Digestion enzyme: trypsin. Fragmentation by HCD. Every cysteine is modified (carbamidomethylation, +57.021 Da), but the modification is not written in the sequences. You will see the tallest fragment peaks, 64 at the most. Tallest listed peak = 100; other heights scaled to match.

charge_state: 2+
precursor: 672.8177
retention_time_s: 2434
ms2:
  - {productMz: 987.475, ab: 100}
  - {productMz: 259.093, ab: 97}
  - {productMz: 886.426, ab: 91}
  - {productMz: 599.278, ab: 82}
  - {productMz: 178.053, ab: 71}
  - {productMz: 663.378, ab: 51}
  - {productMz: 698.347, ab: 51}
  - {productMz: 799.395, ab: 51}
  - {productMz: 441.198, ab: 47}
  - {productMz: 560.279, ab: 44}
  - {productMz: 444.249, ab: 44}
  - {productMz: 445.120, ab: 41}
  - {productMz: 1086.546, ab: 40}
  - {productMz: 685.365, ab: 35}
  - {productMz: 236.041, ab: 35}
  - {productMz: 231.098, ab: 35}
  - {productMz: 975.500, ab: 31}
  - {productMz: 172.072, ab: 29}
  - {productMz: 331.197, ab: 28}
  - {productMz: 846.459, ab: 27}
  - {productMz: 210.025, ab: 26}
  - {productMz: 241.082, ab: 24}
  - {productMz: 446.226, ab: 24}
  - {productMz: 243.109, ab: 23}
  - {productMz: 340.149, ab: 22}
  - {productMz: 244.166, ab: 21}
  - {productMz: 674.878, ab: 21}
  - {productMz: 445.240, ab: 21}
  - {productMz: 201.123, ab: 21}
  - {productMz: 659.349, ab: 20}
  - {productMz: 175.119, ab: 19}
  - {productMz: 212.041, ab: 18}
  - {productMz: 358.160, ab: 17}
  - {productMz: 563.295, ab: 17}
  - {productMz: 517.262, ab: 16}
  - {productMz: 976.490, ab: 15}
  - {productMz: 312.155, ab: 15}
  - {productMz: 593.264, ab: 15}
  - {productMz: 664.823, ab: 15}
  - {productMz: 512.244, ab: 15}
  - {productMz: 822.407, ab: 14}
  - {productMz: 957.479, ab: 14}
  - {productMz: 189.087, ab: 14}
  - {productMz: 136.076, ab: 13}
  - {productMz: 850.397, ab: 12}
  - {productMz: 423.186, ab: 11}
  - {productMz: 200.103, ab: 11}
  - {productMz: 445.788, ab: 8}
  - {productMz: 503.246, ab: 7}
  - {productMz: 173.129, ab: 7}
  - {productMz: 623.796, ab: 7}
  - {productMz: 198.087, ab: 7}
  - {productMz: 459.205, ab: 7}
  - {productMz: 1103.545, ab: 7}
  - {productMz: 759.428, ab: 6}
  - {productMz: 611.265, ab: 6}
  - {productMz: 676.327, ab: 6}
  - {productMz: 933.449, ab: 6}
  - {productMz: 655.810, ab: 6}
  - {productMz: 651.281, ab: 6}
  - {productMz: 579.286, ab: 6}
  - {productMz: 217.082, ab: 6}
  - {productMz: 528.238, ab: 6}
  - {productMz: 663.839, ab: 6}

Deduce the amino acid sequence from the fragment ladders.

The precursor appears at m/z 672.8177 with charge 2+; its neutral mass is 1343.621 Da.

In the y series, reading runs from the C-terminus and begins at water plus a proton (19.018):
y1 175.119: +156.101 = R
y ion 512.244: +337.125 = a stretch of undetermined residues
y ion 599.278: +87.034 = S
y ion 698.347: +99.069 = V
y ion 799.395: +101.048 = T
y ion 886.426: +87.031 = S
y ion 987.475: +101.049 = T
y ion 1086.546: +99.071 = V
Last y ion to whole peptide (MH+): 258.08 = perhaps E + E

With a proton (1.007) as the starting point, the b ladder from the N-terminus reads:
b2 259.093: +258.086 = perhaps E + E
b3 358.160: +99.067 = V
b4 459.205: +101.045 = T

Combined: [258.086]VTSTVS[337.125]R. These steps give only the mass of each gap.

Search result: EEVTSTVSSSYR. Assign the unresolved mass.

- EE: calculated 258.085, observed 258.086
- SSY: calculated 337.127, observed 337.125
The whole peptide comes to 1343.620 Da, against 1343.621 measured.

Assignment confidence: almost certain
Matched peaks: 175.119 [y1+], 512.244 [y4+], 599.278 [y5+], 698.347 [y6+], 799.395 [y7+], 886.426 [y8+], 987.475 [y9+], 1086.546 [y10+], 259.093 [b2+], 358.160 [b3+], 459.205 [b4+], 241.082 [b2-H2O+], 340.149 [b3-H2O+], 441.198 [b4-H2O+], 231.098 [a2+], 173.129 [VT-CO internal], 189.087 [TS internal], 201.123 [VT internal], 136.076 [imm Y]
Another precursor seems to contribute: GNAQESLDTVSPK/2 at m/z 673.33, with 172.072 [b2+], 243.109 [b3+], 244.166 [y2+], 331.197 [y3+], 759.428 [y7+], 846.459 [y8+], 975.500 [y9+]